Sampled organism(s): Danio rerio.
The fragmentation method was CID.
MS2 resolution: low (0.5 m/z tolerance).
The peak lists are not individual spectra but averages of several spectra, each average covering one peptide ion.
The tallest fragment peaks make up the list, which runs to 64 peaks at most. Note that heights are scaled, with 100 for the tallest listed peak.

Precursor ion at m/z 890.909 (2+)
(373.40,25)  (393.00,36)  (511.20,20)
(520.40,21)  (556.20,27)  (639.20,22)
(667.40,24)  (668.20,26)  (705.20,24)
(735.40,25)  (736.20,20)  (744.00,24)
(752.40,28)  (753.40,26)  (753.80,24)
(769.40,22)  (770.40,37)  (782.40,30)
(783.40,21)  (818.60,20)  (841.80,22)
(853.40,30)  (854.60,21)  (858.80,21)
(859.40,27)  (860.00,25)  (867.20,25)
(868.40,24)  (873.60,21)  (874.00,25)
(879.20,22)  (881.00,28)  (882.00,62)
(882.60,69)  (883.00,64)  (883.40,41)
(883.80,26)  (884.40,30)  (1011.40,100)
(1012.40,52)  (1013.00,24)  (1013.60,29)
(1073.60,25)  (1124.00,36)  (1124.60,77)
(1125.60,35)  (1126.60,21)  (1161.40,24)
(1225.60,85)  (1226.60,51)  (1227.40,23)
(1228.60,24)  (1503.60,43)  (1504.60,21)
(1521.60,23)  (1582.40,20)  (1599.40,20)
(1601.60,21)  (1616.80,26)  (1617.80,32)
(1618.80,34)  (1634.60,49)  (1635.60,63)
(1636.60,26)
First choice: YNDYTLDNDFM[+15.9949]LIK
Posterior probability: 99%
Molecular formula: C80H117N17O27S
Calculated monoisotopic mass: 1779.8026 Da
Intensity explained: 46%
Bonds covered: 12 of 13
Fragment matches:
373.40 y3
393.00 b3
520.40 y4
556.20 b4
639.20 b5-H2O
667.40 y5
752.40 b6-H2O or y12++
770.40 b6
782.40 y6
867.20 b7-H2O
882.00 parent-H2O++
1011.40 y8
1012.40 y8 isotope
1124.60 y9
1125.60 y9 isotope
1225.60 y10
1226.60 y10 isotope
1503.60 y12
1521.60 b12
1616.80 b13-H2O
1617.80 y13
1618.80 y13 isotope
1634.60 b13